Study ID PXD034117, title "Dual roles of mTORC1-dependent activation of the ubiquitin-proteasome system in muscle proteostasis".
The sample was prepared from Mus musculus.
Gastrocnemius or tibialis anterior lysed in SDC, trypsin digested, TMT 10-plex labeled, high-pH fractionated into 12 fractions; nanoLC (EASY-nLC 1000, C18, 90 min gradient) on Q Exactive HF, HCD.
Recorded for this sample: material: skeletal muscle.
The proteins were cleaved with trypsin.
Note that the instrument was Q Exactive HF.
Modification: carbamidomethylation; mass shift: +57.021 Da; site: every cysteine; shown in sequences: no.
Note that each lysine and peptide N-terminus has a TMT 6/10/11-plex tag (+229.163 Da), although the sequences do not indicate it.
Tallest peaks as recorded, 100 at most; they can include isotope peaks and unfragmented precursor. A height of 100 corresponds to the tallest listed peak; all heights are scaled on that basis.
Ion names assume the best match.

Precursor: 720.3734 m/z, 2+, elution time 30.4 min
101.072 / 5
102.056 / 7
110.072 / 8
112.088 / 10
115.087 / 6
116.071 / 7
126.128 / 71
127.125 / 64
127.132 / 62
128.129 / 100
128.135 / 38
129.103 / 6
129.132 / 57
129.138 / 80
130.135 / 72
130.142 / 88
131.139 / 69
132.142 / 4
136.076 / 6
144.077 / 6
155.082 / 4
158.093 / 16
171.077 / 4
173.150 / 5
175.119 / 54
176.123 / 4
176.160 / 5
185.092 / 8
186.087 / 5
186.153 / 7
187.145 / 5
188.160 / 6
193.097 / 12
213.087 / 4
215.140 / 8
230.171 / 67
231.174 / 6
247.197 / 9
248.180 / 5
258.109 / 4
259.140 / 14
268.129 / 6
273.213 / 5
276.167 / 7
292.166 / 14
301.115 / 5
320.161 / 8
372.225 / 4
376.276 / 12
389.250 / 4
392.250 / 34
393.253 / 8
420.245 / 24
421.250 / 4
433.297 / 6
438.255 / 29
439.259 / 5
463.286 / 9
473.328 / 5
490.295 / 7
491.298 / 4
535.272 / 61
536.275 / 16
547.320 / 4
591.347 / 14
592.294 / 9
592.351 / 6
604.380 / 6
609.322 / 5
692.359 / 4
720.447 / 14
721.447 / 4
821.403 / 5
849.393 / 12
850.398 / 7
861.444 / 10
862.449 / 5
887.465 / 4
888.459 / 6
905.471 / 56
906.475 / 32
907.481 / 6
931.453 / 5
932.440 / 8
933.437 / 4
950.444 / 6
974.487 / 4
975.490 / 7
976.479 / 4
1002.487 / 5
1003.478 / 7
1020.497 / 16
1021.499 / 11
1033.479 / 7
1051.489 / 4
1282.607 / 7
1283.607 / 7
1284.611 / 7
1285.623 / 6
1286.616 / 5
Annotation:
ion	m/z
y1	175.12
y2	276.17
y3	389.25
y4	490.30
y5	591.35
b5	849.39
b6	950.44
b7	1051.49
y1-NH3	158.09
y2-NH3	259.14
y3-NH3	372.23
b6-H2O	932.44
b7-H2O	1033.48
Imm-E	102.06
Imm-R-NH3	112.09
whole tag	230.17
reporter	126.13
reporter	127.13
reporter	127.13
reporter	128.13
reporter	128.14
reporter	129.13
reporter	129.14
reporter	130.14
reporter	130.14
reporter	131.14
reporter 13C	132.14
y1 13C	176.12
whole tag 13C	231.17
y4 13C	491.30
y5 13C	592.35
b5 13C	850.40
b6-H2O 13C	933.44
Peptide: DVEEM[Oxidation]TTLTR [probable]
Modifications: oxidation on M5
Chemical formula: C56[13C]4H103N14[15N]O23S
Theoretical neutral mass: 1438.7177 Da
Explained intensity: 60%
Protein's organism: Mus musculus
Observed mass: 1438.732 Da
Order taken from the database: D1-M5